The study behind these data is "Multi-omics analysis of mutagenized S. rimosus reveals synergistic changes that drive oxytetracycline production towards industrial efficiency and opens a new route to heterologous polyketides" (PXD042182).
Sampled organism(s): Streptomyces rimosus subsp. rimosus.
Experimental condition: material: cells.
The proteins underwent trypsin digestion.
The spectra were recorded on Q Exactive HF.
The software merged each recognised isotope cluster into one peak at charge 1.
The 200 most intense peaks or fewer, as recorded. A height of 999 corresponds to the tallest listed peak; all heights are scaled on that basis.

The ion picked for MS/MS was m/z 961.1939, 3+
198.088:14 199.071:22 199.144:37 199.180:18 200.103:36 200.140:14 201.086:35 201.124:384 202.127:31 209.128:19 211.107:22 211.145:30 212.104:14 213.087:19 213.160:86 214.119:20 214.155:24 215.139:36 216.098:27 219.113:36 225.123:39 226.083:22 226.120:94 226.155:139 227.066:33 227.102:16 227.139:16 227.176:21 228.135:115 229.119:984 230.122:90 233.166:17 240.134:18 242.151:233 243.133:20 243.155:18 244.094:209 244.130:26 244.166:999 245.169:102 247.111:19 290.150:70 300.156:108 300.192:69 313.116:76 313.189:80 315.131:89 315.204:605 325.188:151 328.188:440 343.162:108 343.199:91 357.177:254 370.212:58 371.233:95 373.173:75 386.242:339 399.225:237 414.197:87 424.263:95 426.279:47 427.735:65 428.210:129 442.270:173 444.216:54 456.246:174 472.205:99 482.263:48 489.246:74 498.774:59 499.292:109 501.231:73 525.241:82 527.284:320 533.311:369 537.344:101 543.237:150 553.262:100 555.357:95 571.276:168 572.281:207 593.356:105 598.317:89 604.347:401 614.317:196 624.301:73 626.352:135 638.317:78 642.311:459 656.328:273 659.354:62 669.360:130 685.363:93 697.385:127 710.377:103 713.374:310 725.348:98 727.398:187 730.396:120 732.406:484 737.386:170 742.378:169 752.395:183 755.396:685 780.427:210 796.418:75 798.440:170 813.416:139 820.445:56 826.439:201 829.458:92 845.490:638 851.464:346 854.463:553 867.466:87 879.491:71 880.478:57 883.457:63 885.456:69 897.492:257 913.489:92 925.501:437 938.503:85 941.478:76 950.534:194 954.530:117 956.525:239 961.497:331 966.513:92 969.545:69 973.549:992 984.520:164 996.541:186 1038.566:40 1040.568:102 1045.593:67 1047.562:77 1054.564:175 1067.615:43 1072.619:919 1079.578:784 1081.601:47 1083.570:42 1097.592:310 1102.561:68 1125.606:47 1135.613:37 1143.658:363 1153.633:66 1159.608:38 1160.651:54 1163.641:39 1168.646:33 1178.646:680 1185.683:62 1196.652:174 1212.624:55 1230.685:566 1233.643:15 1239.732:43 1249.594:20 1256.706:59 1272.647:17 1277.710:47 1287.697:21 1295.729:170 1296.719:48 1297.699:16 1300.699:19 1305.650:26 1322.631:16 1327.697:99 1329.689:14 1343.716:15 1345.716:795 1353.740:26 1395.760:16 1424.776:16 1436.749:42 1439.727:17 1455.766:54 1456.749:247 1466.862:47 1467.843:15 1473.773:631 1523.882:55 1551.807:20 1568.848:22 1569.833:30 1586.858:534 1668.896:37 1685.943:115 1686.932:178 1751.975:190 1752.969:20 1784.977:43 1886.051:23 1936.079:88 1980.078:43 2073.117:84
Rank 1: VEVAGDAIVAATVVLQDSAVQLQAFAAPK - 99%
PTMs: none
Precursor error: +0.1 ppm
Intensity explained: 65%
Backbone bonds with an ion: 26 of 28
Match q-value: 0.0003
Protein: DUF3710 domain-containing protein (SRIMR7_09885, A0ABY3YWY0)
Species: Streptomyces rimosus
Observed mass: 2880.560 Da
Labelled peaks:
y2 244.166
y3 315.204
y4 386.242
y5 533.311
y6 604.347
y7 732.406
y8 845.490
y9 973.549
y10 1072.619
y11 1143.658
y12 1230.685
y13 1345.716
y14 1473.773
y14^2 737.386
y15 1586.858
y18 1886.051
y26^2 1277.710
b2 229.119
b3 328.188
b4 399.225
b5 456.246
b6 571.276
b7 642.311
b8 755.396
b9 854.463
b10 925.501
b11 996.541
b12 1097.592
b13 1196.652
b14 1295.729
y2-H2O 226.155
y2-NH3 227.139
y9-NH3 956.525
y13-H2O 1327.697
y14-H2O 1455.766
y14-NH3 1456.749
y15-H2O 1568.848
y15-NH3 1569.833
y16-NH3 1668.896
b2-H2O 211.107
b6-H2O 553.262
b7-H2O 624.301
b12-H2O 1079.578
b13-H2O 1178.646
a2 201.124
a3 300.192
a4 371.233
a7 614.317
a8 727.398
int. VV 199.144
int. QA 200.103
int. VQ-CO 200.140
int. IV 213.160
int. LQ-CO 214.155
int. QD-CO 216.098
int. AF 219.113
int. AAT-H2O 226.120
int. VQ 228.135
int. AAP 240.134
int. LQ 242.151
int. QD 244.094
int. AAT 244.130
int. AFA 290.150
int. EVA 300.156
int. LQA 313.189
int. AGDA 315.131
int. VAGD 343.162
int. VAAT 343.199
int. LQD 357.177
int. QLQ 370.212
int. DSAV 373.173
a2 13C 202.127
b2 13C 230.122
int. LQ 13C 243.155
y2 13C 245.169